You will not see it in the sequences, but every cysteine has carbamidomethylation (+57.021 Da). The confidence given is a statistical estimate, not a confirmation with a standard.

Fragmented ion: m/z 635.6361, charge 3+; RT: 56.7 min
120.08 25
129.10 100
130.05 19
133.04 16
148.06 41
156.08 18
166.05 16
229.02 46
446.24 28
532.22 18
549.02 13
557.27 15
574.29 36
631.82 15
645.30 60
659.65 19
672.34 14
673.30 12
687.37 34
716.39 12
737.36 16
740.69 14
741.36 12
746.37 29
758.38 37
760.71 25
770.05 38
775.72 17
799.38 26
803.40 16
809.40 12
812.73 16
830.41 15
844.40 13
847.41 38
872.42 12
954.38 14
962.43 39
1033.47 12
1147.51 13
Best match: KCQDLLNADCLQRAAE (0.99)
Chemical formula: C76H129N25O28S2
Backbone bonds with an ion: 10 of 15
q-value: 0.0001
Precursor neutral mass: 1903.886 Da
Residues whose order the peaks leave open: K1-D4, R13-A15
Ions assigned:
120.08 25 ?
129.10 100 ?
130.05 19 y1-H2O
133.04 16 immonium C(cam)
148.06 41 y1
156.08 18 ?
166.05 16 ?
229.02 46 ?
446.24 28 y4
532.22 18 b4
549.02 13 ?
557.27 15 y5-NH3
574.29 36 y5
631.82 15 ?
645.30 60 b5
659.65 19 ?
672.34 14 ?
673.30 12 ?
687.37 34 y6
716.39 12 ?
737.36 16 ?
740.69 14 ?
741.36 12 b6-NH3
746.37 29 ?
758.38 37 b6
760.71 25 ?
770.05 38 ?
775.72 17 ?
799.38 26 b13-H2O^2
803.40 16 ?
809.40 12 ?
812.73 16 ?
830.41 15 ?
844.40 13 ?
847.41 38 y7
872.42 12 b7
954.38 14 ?
962.43 39 y8
1033.47 12 y9
1147.51 13 y10

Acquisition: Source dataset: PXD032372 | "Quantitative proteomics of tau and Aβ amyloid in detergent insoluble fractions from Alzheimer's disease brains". The biological material was derived from Homo sapiens. Proteins were digested with Lys-N. Instrument: Orbitrap Eclipse; fragmentation: HCD.